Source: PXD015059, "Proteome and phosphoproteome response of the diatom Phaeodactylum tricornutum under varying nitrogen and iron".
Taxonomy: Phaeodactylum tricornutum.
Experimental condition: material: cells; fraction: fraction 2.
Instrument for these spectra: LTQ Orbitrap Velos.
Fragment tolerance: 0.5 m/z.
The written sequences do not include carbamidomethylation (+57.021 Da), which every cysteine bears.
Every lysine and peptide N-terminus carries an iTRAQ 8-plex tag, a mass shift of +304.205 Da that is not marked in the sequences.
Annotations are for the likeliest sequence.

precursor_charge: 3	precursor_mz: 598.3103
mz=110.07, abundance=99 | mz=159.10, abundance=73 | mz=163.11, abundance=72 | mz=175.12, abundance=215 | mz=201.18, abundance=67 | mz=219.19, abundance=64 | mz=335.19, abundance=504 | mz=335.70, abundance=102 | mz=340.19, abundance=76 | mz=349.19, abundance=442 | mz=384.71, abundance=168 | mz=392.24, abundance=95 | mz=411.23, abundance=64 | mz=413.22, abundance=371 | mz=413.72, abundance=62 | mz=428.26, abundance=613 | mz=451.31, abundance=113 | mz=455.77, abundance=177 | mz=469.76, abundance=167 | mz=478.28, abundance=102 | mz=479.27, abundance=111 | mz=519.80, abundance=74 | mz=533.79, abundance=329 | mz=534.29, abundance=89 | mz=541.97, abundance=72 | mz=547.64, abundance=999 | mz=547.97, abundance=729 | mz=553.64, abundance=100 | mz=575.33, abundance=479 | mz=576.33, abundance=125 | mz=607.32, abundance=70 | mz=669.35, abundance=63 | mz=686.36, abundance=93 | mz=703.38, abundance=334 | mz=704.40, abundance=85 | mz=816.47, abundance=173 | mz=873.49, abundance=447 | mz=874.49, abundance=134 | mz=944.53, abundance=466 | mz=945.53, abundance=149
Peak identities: 533.79 y9++ | 175.12 y1
Assignment: RS(ph)VTTAGP(ox)REYR (uncertain); RSVTT(ph)AGP(ox)REYR (outside chance); RSVT(ph)TAGP(ox)REYR (outside chance); RSVTTAGP(ox)REY(ph)R (outside chance)